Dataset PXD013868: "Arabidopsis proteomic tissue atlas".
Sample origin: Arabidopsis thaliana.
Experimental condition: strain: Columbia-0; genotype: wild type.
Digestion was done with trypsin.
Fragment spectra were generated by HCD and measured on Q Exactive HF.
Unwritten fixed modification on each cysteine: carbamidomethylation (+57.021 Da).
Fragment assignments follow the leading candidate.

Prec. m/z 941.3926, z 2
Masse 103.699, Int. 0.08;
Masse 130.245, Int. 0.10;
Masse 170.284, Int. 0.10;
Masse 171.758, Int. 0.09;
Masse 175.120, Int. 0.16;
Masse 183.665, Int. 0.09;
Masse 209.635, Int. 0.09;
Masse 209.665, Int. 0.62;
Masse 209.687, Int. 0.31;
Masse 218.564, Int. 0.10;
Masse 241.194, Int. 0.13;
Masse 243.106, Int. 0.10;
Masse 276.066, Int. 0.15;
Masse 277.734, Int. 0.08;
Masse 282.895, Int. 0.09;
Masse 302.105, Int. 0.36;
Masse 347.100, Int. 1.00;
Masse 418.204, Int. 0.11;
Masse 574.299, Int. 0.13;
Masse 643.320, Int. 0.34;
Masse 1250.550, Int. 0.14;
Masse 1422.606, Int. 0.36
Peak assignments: [(175.120, "y1"), (418.204, "y3"), (574.299, "y5"), (1250.550, "y11"), (1422.606, "y13"), (276.066, "b2"), (347.100, "b3")]
ID: CDALGDSQDNTMGVENR
Assignment confidence: very likely
Modified residues: only the fixed ones | Calculated mass: 1880.7629 Da | Precursor error: +4.1 ppm | Intensity explained: 43% | Bond coverage: 7 of 16 | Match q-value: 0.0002